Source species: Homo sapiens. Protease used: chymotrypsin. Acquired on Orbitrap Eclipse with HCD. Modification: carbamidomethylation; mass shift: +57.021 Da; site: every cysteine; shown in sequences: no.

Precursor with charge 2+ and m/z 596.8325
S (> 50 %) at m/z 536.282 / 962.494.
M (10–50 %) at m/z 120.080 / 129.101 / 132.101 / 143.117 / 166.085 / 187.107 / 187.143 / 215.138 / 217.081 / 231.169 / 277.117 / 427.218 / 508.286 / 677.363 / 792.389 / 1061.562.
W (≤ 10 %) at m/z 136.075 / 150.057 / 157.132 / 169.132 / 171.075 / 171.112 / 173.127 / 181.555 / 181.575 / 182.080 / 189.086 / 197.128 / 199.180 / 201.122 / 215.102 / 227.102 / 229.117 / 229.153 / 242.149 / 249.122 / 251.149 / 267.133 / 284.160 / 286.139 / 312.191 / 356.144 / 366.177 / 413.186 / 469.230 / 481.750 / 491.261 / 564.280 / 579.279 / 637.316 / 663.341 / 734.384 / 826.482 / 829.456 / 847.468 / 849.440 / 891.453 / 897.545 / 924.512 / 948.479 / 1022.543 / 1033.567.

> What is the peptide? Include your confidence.
* GLDLHPTIDVL (confidence 99%)

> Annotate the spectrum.
y1 (132.101) | a2 (143.117) | b2 (171.112) | internal-DV-CO (187.107) | internal-TI-CO (187.143) | internal-TI-H2O (197.128) | internal-LD-CO (201.122) | internal-DV (215.102) | internal-TI (215.138) | internal-LD (229.117) | y2 (231.169) | internal-LH (251.149) | b3 (286.139) | internal-PTI (312.191) | internal-DLH (366.177) | internal-PTID (427.218) | b9++ (481.750) | a5 (508.286) | b5 (536.282) | b7 (734.384) | b8-H2O (829.456) | b8 (847.468) | b9 (962.494) | y9 (1022.543) | a10 (1033.567) | b10 (1061.562)

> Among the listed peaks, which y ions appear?
y1, y2 and y9.

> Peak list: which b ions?
b2, b3, b5, b7, b8, b9 and b10.

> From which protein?
Pleiotropic regulator 1 (PLRG1, O43660), residues 293 to 303.

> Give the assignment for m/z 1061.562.
m/z 1061.562 = b10; the first 10 residues (GLDLHPTIDV), charge 1+.